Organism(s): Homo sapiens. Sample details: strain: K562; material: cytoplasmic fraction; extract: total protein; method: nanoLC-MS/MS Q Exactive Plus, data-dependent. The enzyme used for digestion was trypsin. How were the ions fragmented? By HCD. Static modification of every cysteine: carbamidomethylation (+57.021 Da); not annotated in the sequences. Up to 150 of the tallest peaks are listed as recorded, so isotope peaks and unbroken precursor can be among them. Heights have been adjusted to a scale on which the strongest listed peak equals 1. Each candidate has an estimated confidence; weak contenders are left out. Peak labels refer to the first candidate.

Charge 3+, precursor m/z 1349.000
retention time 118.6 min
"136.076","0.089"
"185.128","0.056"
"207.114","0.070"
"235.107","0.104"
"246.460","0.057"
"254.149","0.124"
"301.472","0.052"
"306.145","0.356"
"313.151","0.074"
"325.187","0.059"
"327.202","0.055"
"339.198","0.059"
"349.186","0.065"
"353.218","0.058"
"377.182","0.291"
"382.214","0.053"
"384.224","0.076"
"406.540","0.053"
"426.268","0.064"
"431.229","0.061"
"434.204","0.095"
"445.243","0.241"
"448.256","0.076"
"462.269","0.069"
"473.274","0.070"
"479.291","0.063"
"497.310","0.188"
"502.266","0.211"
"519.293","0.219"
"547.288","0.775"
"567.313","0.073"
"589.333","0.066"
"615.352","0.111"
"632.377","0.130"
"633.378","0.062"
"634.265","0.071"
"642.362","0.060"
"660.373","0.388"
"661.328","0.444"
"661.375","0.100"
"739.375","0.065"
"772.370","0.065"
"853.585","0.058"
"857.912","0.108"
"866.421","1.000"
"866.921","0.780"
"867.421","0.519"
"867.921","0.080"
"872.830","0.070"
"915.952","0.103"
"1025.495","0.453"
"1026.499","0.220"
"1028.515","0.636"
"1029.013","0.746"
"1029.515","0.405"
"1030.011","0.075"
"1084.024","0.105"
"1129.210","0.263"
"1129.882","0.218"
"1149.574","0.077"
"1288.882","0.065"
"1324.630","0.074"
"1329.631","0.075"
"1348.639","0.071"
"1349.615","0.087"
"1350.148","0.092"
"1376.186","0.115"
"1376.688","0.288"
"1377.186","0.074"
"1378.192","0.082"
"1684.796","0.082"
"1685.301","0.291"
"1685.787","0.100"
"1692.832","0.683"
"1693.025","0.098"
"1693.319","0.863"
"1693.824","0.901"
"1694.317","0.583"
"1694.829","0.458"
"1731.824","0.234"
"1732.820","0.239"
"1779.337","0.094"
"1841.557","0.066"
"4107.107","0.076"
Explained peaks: 1025.495 y8; 661.328 y11^2; 1731.824 y15; 866.421 y15^2; 915.952 y16^2; 1028.515 y18^2; 1149.574 y20^2; 1376.688 y24^2; 235.107 b2; 306.145 b3; 377.182 b4; 547.288 b6; 660.373 b7; 857.912 y15-NH3^2; 1084.024 y19-H2O^2; 1684.796 y29-NH3^2; 642.362 b7-H2O; 207.114 a2; 349.186 a4; 519.293 a6; 632.377 a7; 185.128 AL internal; 254.149 VPG internal; 325.187 PQV internal; 431.229 GLPY internal; 634.265 PYMNQ internal; 136.076 imm Y; 633.378 a7 13C; 661.375 b7 13C; 866.921 y15^2 13C; 867.421 y15^2 13C2; 867.921 y15^2 13C3; 1026.499 y8 13C; 1029.013 y18^2 13C; 1029.515 y18^2 13C2; 1030.011 y18^2 13C3; 1377.186 y24^2 13C; 1685.301 y29-NH3^2 13C; 1732.820 y15 13C
Matches:
1. AYAALGLPYMNQPQTQLQ(+0.98)PQVPGQQPAQPQTHQQMR, moderate, 65%
2. AYAALGLPYMNQPQTQLQPQVPGQQPAQPQTHQQMR as its M+1 isotope, very weak, 10%
3. AYAALGLPYMNQPQTQ(+0.98)LQPQVPGQQPAQPQTHQQMR, very weak, 5%
4. AYAALGLPYMNQPQ(+0.98)TQLQPQVPGQQPAQPQTHQQMR, very weak, 5%
Protein: CREB-binding protein (CREBBP, Q92793) | Position in protein: 484-519 | Precursor neutral mass: 4043.978 Da